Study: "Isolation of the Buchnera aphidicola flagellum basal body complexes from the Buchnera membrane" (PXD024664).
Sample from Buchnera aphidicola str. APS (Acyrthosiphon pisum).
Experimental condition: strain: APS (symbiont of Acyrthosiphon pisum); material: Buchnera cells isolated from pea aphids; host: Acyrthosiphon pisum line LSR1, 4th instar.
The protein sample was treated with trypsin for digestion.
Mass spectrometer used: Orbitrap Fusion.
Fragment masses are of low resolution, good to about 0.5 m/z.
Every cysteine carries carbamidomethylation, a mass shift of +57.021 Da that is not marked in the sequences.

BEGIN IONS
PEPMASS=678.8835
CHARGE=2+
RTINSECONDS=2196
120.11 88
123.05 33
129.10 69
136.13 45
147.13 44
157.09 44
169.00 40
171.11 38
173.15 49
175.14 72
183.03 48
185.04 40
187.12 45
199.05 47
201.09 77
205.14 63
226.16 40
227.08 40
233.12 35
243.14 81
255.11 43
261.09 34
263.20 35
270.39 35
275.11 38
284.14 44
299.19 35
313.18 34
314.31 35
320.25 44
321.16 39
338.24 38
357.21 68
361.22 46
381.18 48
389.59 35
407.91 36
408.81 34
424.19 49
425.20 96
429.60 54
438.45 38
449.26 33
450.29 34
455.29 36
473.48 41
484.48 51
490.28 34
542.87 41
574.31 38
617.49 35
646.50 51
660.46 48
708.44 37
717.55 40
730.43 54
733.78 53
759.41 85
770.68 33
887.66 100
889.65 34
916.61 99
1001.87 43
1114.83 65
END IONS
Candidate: NQNIQLSTLIGR - high
PTMs: none; Observed mass: 1355.752 Da; Stretches of unproven order: N1-Q2, S7-G11
Peak labels:
y1: 175.14
b2: 243.14
b3: 357.21
y6: 646.50
y7: 759.41
y8: 887.66
y10: 1114.83